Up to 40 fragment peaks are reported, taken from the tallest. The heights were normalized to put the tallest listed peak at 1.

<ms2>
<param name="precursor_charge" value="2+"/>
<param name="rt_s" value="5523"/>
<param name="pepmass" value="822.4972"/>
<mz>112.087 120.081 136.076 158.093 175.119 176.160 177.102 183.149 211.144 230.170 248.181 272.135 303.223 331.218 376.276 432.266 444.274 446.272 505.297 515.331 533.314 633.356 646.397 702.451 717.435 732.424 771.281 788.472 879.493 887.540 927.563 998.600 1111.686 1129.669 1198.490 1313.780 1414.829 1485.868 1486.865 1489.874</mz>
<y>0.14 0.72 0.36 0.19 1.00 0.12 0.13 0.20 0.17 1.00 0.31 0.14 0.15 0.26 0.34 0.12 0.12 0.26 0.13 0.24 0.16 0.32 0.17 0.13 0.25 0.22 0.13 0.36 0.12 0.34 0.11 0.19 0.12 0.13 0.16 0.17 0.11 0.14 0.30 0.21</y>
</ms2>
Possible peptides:
- [TMT6plex]-TTTLAAVIELINR	confident, 99%
Modified residues: a TMT 6/10/11-plex tag on the N-terminus
Elemental formula: C70[13C]4H131N18[15N]O22
Monoisotopic mass: 1642.9821 Da
Precursor error: -1.3 ppm
Explained intensity: 53%
Bonds covered: 9 of 12
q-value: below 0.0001
Neutral mass: 1642.980 Da
Stretches of unproven order: I8-E9, L10-N12
Peaks accounted for: {"175.119": "y1 +R", "515.331": "y4 +LIN", "927.563": "y8", "998.600": "y9 +A", "1111.686": "y10 +L", "1313.780": "y12 +TT", "331.218": "b1 +[TMT6plex]-T", "432.266": "b2 +T", "533.314": "b3 +T", "646.397": "b4 +L", "717.435": "b5 +A", "788.472": "b6 +A", "887.540": "b7 +V", "1129.669": "b9 +IE", "158.093": "y1-NH3", "272.135": "y2-NH3", "303.223": "a1", "112.087": "imm(R-NH3)", "230.170": "whole tag"}
Likely interfering peptide: [TMT6plex]-FQQVFVDQPTVEDTISILR [z=3] - b2 505.297, b3 633.356, y6 702.451, b4 732.424, b5 879.493

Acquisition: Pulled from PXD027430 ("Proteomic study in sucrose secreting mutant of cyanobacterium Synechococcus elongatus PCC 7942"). The material is from Synechococcus elongatus PCC 7942 = FACHB-805. Protein pellets digested with trypsin in ammonium bicarbonate/trifluoroethanol after TCEP/iodoacetamide; C18 StageTip cleanup; TMT labelling, pooled, SepPak cleanup; nanoLC C18 125 min gradient; Q Exactive HF-X, top-10 HCD. Sample conditions: strain: PCC 7942. Cleavage enzyme: trypsin.